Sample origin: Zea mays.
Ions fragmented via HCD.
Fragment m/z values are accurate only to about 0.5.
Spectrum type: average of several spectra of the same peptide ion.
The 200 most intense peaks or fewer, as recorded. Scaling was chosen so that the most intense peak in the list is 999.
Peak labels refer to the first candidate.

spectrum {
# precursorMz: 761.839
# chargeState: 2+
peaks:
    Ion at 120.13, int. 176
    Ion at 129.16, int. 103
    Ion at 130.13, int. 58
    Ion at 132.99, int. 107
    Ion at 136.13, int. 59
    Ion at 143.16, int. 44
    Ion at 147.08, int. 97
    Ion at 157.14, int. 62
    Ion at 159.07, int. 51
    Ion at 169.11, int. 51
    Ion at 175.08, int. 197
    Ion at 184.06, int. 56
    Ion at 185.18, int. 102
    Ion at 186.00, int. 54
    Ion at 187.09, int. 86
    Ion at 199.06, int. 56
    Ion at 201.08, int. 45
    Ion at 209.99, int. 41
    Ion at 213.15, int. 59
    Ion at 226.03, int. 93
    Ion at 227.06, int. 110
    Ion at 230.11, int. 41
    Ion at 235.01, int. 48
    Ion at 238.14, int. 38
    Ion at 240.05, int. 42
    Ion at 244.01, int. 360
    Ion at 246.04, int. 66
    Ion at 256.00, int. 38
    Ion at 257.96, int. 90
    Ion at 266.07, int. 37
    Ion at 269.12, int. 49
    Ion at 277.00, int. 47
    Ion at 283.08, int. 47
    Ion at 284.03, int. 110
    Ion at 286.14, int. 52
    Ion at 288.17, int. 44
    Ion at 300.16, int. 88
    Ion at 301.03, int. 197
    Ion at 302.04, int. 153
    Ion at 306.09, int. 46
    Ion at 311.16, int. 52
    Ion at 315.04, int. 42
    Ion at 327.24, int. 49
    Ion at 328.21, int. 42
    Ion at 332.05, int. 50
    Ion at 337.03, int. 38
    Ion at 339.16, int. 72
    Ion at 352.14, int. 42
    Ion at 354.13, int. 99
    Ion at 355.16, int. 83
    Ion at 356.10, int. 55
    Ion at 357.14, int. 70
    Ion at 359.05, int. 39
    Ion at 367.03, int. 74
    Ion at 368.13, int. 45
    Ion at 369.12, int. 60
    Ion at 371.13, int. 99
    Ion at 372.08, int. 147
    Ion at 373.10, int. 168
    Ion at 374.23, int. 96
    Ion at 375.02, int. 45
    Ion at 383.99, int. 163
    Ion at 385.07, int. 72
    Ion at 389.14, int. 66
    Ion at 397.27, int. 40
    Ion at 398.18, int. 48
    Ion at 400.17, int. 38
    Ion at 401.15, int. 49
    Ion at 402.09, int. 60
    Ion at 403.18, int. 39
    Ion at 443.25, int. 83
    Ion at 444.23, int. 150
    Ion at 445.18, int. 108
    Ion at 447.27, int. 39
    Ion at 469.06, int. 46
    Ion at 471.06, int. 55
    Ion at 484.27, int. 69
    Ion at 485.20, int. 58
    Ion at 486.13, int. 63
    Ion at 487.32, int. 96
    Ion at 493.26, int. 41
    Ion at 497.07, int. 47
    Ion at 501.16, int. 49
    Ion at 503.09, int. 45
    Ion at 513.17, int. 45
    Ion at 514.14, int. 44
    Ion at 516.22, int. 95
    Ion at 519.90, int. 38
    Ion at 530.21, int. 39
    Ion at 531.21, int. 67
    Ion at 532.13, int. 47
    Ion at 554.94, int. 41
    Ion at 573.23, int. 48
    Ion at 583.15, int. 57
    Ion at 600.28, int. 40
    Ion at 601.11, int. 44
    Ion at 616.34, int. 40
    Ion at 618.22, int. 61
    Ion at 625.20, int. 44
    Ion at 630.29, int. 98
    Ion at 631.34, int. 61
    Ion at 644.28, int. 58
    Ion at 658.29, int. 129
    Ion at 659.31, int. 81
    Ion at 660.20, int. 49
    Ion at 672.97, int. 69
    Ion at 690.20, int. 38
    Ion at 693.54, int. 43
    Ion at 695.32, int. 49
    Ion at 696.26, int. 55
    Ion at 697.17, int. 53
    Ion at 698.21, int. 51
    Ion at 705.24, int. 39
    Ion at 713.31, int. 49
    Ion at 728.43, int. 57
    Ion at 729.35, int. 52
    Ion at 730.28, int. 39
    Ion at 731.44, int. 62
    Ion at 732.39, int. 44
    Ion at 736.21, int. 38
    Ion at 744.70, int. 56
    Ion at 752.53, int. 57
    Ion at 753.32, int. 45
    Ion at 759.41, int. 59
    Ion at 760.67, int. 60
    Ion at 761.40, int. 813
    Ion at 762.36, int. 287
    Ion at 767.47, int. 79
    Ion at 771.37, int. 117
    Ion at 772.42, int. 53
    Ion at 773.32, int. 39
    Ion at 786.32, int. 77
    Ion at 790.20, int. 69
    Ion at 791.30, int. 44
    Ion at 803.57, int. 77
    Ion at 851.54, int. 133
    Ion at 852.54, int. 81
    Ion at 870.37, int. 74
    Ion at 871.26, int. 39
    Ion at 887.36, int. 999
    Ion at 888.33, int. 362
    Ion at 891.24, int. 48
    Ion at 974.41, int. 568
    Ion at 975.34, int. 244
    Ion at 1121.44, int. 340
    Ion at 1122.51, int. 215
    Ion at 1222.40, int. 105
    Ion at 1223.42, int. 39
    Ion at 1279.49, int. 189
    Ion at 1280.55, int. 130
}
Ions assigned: {"175.08": "y1", "246.04": "y2", "445.18": "y4", "516.22": "y5", "630.29": "y6", "790.20": "y7", "887.36": "y8", "444.23": "y8(2+)", "974.41": "y9", "1121.44": "y10", "1222.40": "y11", "1279.49": "y12", "244.01": "b2", "301.03": "b3", "402.09": "b4", "357.14": "y3-NH3", "870.37": "y8-NH3", "226.03": "b2-H2O", "227.06": "b2-NH3", "283.08": "b3-H2O", "284.03": "b3-NH3", "531.21": "b5-H2O", "618.22": "b6-H2O", "120.13": "immonium F", "791.30": "y7 13C", "871.26": "y8-NH3 13C", "888.33": "y8 13C", "975.34": "y9 13C", "1122.51": "y10 13C", "1223.42": "y11 13C", "1280.55": "y12 13C"}
Proposed peptide: DQGTFSPC[Carbamidomethyl]NAAQAR [confident]
Calculated mass: 1521.6630 Da | Share of listed intensity explained: 40% | Backbone bonds with an ion: 11 of 13 | Residues the ladder does not order: D1-Q2, A11-Q12